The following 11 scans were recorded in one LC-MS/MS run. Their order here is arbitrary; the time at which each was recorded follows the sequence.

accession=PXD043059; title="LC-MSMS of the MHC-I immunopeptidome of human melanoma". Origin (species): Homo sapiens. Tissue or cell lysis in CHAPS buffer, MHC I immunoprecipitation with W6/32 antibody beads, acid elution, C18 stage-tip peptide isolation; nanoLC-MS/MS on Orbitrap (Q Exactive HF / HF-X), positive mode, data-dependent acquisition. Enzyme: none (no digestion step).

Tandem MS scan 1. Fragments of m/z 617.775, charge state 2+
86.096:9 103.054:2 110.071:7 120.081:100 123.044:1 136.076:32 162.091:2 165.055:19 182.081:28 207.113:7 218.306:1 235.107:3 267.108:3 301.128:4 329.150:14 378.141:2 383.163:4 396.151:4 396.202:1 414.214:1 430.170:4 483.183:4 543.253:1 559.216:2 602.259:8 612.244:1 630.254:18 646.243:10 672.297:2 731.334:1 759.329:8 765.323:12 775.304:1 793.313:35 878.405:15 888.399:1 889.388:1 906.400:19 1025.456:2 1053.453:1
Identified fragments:
y(1) 182.08
y(2) 329.15
b(2) 235.11
b(5) 630.25
b(6) 793.31
b(7) 906.40
b(5)-H2O 612.24
b(6)-H2O 775.30
a(2) 207.11
a(5) 602.26
a(6) 765.32
a(7) 878.41
int EH 267.11
int HY 301.13
int EEH-H2O 378.14
int EEH 396.15
int HYI 414.21
int EHY 430.17
int SEEH 483.18
int EHYI 543.25
int EEHY 559.22
imm(L/I) 86.10
imm(H) 110.07
imm(F) 120.08
imm(Y) 136.08
Suggested sequence: FSEEHYIFY
Confidence: 98%
Recorded at 81.0 min

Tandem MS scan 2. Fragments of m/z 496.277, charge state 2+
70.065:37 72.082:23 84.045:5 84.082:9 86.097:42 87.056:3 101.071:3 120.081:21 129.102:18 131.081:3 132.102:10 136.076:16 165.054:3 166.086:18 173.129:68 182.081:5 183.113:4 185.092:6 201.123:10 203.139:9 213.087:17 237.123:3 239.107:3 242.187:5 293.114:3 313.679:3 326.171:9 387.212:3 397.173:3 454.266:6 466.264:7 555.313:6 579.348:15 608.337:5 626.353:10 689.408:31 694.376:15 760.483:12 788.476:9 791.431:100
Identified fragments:
y(1) 166.09
y(2) 237.12
y(4) 466.26
y(5) 579.35
y(6) 694.38
y(7) 791.43
b(2) 201.12
y(7)-H2O++ 387.21
b(2)-H2O 183.11
a(2) 173.13
int PD-CO 185.09
int PD 213.09
int IK 242.19
int IPD 326.17
int PDIK 454.27
int PDIKT 555.31
int PDIKTA 626.35
imm(P) 70.07
imm(K-NH3) 84.08
imm(L/I) 86.10
imm(F) 120.08
Suggested sequence: SIPDIKTAF
Confidence: 99%
Recorded at 77.6 min

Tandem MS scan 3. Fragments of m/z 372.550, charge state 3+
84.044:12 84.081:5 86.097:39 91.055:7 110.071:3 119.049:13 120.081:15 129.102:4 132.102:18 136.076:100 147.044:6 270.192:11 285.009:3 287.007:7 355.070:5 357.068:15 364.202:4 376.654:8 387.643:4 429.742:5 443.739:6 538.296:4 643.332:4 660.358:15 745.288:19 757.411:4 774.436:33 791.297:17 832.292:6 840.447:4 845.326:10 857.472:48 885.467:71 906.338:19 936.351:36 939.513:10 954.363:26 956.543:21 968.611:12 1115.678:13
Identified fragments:
y(1) 132.10
b(5) 660.36
b(6) 757.41
b(7) 885.47
b(5)-NH3 643.33
a(7) 857.47
imm(Q-NH3) 84.04
imm(L/I) 86.10
imm(Y) 136.08
Suggested sequence: RPRYSPQVL
Confidence: 98%
Recorded at 47.5 min

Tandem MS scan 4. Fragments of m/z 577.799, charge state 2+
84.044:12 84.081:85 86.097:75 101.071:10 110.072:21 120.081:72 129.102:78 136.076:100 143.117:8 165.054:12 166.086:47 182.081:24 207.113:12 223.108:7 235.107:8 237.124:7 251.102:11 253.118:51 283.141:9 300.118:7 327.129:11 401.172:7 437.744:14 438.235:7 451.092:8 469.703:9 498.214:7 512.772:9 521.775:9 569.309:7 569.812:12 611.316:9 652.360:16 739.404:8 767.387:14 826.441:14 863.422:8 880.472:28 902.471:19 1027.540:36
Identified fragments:
y(1) 166.09
y(2) 253.12
y(7) 863.42
b(6) 739.40
b(7) 902.47
y(2)-H2O 235.11
imm(K-NH3) 84.08
imm(F) 120.08
imm(Y) 136.08
Suggested sequence: KYKTAFYSF
Confidence: 99%
Recorded at 65.3 min

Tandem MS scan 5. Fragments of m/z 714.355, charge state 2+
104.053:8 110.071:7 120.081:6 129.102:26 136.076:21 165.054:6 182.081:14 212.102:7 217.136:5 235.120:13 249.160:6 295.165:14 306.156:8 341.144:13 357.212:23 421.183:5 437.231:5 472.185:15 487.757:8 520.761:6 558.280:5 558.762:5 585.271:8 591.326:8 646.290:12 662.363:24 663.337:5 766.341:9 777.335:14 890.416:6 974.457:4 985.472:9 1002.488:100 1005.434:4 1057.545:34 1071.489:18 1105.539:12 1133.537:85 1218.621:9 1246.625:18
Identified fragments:
y(1) 182.08
y(2) 295.17
y(6) 766.34
y(9) 1071.49
b(3) 357.21
b(5) 591.33
b(6) 662.36
b(8)++ 437.23
b(9) 1002.49
b(10) 1133.54
b(11) 1246.63
b(9)-NH3 985.47
b(10)-NH3++ 558.76
a(10) 1105.54
a(11) 1218.62
int PN 212.10
int PH 235.12
int PHA 306.16
int PNE 341.14
int DPHA 421.18
int PNEM 472.19
int PNEML 585.27
int PHAPNE 646.29
imm(M) 104.05
imm(H) 110.07
imm(Y) 136.08
Suggested sequence: KIDPHAPNEMLY
Confidence: 99%
Recorded at 61.5 min

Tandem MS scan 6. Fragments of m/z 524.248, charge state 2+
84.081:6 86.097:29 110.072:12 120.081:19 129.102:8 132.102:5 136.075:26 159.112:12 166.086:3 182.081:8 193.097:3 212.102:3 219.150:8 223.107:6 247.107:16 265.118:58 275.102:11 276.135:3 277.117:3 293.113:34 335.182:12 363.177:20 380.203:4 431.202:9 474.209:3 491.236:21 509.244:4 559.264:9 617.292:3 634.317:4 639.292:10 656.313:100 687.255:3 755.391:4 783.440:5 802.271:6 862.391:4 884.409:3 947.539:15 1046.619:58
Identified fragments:
y(1) 166.09
y(3) 431.20
y(5) 559.26
y(6) 656.31
b(2) 293.11
b(6) 617.29
y(2)-H2O 276.14
y(2)-NH3 277.12
y(6)-NH3 639.29
b(2)-H2O 275.10
a(2) 265.12
int PGAH 363.18
int PGAHQ 491.24
imm(H) 110.07
imm(F) 120.08
imm(Y) 136.08
Suggested sequence: EYVPGAHQF
Confidence: 99%
Recorded at 55.8 min

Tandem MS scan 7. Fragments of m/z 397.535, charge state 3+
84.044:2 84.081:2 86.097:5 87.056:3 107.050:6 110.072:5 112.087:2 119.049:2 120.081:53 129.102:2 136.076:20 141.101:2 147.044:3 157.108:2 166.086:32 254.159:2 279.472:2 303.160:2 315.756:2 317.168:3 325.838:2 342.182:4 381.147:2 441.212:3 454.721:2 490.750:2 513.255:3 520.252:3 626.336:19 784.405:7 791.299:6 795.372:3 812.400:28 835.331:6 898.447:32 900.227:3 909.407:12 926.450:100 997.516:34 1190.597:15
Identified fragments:
y(1) 166.09
b(2) 254.16
b(5) 626.34
b(6)++ 342.18
b(7) 812.40
b(8) 926.45
b(9)++ 513.26
b(7)-NH3 795.37
b(8)-NH3 909.41
b(8)-H2O++ 454.72
a(7) 784.41
a(8) 898.45
prec 1190.60
imm(E-H2O) 84.04
imm(N) 87.06
imm(R-NH3) 112.09
imm(F) 120.08
Suggested sequence: RPRTDGENVF
Confidence: 99%
Recorded at 40.4 min

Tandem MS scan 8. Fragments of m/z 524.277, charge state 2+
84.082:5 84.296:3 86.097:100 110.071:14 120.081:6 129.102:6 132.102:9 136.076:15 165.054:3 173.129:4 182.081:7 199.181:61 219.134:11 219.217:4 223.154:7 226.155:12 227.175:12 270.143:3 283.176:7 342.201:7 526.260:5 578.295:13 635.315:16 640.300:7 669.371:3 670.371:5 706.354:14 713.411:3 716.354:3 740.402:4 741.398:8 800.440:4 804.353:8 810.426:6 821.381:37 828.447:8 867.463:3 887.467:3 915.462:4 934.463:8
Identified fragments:
y(1) 182.08
y(5) 578.30
y(6) 635.32
y(7) 706.35
y(8) 821.38
y(9) 934.46
b(2) 227.18
b(3) 342.20
y(8)-NH3 804.35
a(2) 199.18
int PK 226.16
int GPK 283.18
imm(K-NH3) 84.08
imm(L/I) 86.10
imm(Y) 136.08
Suggested sequence: IIDAGPKGNY
Confidence: 99%
Recorded at 45.8 min

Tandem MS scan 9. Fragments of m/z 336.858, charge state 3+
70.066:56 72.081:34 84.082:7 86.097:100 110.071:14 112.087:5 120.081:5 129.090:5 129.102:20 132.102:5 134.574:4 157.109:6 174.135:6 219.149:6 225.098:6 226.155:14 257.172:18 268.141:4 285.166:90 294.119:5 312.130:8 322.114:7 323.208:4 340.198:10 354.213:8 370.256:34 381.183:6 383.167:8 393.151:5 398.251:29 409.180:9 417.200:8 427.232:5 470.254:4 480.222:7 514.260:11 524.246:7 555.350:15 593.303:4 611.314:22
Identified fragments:
y(1) 132.10
y(3) 340.20
y(4) 427.23
y(5) 514.26
y(6) 611.31
b(2) 285.17
b(3) 398.25
y(6)-H2O 593.30
b(2)-NH3 268.14
b(2)-NH3++ 134.57
a(2) 257.17
a(3) 370.26
int SH 225.10
int SSH-H2O 294.12
int SSH 312.13
int SSHA 383.17
int PSSH 409.18
int PSSHA 480.22
imm(P) 70.07
imm(L/I) 86.10
imm(H) 110.07
imm(R-NH3) 112.09
Suggested sequence: RQLPSSHAL
Confidence: 99%
Recorded at 36.8 min

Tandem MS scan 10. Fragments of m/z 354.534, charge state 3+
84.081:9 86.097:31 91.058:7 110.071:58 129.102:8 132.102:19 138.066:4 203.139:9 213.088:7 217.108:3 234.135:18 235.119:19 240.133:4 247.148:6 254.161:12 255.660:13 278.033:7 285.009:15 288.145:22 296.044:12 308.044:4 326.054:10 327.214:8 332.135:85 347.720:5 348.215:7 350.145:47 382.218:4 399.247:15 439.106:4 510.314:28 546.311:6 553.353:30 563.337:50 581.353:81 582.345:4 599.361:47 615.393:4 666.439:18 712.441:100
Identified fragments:
y(1) 132.10
y(2) 203.14
y(5) 615.39
y(6) 712.44
b(2) 235.12
b(3) 350.15
y(6)-NH3++ 348.22
b(2)-H2O 217.11
b(3)-H2O 332.14
int PD 213.09
int PR 254.16
int PRQ 382.22
int PRQK 510.31
int PRQKA 581.35
imm(K-NH3) 84.08
imm(L/I) 86.10
imm(H) 110.07
Suggested sequence: HPDPRQKAL
Confidence: 98%
Recorded at 25.9 min

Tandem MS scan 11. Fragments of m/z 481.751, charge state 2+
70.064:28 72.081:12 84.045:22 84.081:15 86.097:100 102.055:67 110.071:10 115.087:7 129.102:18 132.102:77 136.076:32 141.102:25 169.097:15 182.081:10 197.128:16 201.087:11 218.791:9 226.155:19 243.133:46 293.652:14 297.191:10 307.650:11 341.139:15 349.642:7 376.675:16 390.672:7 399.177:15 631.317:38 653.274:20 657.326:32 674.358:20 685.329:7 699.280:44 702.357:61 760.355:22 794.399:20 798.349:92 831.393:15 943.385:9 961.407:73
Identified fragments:
y(1) 132.10
y(7) 794.40
b(2) 169.10
b(3) 297.19
b(6) 631.32
b(7) 702.36
b(8) 831.39
y(2)-H2O 243.13
b(6)-NH3++ 307.65
b(7)-NH3 685.33
a(2) 141.10
a(7) 674.36
int AE 201.09
int PK 226.16
imm(P) 70.06
imm(E-H2O) 84.05
imm(K-NH3) 84.08
imm(L/I) 86.10
imm(E) 102.06
imm(Y) 136.08
Suggested sequence: APKYGNAEL
Confidence: 99%
Recorded at 46.2 min